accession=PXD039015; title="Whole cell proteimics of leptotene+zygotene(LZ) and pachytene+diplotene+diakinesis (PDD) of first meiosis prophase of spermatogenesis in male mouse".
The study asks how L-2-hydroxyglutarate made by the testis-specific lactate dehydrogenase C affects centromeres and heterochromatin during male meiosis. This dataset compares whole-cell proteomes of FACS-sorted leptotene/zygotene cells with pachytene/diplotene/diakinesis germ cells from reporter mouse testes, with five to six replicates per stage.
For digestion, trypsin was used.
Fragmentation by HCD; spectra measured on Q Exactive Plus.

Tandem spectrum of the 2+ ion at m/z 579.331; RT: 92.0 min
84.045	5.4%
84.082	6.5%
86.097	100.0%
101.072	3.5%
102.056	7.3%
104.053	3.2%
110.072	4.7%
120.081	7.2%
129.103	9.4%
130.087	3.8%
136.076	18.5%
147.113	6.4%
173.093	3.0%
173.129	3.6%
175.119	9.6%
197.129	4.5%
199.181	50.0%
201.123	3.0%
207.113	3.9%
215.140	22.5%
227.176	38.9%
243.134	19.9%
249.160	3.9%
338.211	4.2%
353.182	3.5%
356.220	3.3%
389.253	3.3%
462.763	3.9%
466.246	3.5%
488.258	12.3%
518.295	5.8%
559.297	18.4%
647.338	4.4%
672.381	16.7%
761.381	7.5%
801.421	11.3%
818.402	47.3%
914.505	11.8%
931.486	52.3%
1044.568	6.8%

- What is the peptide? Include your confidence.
  ILIGNEELTR (very strong)

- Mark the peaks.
  * 175.119 = y1
* 389.253 = y3
* 518.295 = y4
* 647.338 = y5
* 761.381 = y6
* 818.402 = y7
* 931.486 = y8
* 466.246 = y8 2+
* 1044.568 = y9
* 227.176 = b2
* 199.181 = a2
* 197.129 = internal-LT-H2O
* 215.140 = internal-LT
* 243.134 = internal-EL
* 84.045 = imm. E-H2O
* 86.097 = imm. L/I
* 102.056 = imm. E

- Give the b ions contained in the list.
  b2.

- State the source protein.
  THO complex subunit 1 (Thoc1, Q8R3N6), residues 431 to 440.